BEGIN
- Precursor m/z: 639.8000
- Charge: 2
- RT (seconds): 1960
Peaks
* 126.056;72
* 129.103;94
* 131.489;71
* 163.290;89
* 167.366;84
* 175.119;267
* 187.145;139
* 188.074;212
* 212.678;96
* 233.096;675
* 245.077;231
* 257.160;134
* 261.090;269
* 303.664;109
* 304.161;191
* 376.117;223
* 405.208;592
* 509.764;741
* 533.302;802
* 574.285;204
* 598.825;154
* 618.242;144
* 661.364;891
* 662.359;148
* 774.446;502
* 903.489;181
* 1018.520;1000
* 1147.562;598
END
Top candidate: MEDELQKTER
Est. probability: 90%
Modifications: none | Formula: C51H87N15O21S | Calculated mass: 1277.5922 Da | Protein match: Transport and Golgi organization protein 1 homolog (MIA3, Q5JRA6) | Location: 1576-1585 | Organism: Homo sapiens | Order taken from the database: none
Identified fragments: 1018.520: y8 | 661.364: y5 | 533.302: y4 | 509.764: y8^2 | 233.096: a2 | 1147.562: y9 | 405.208: y3 | 774.446: y6 | 261.090: b2 | 175.119: y1 | 245.077: int. ED | 376.117: b3 | 574.285: y9^2 | 304.161: y2 | 903.489: y7 | 618.242: b5 | 257.160: int. QK

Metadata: Sample species: Homo sapiens. The fragments were produced by HCD.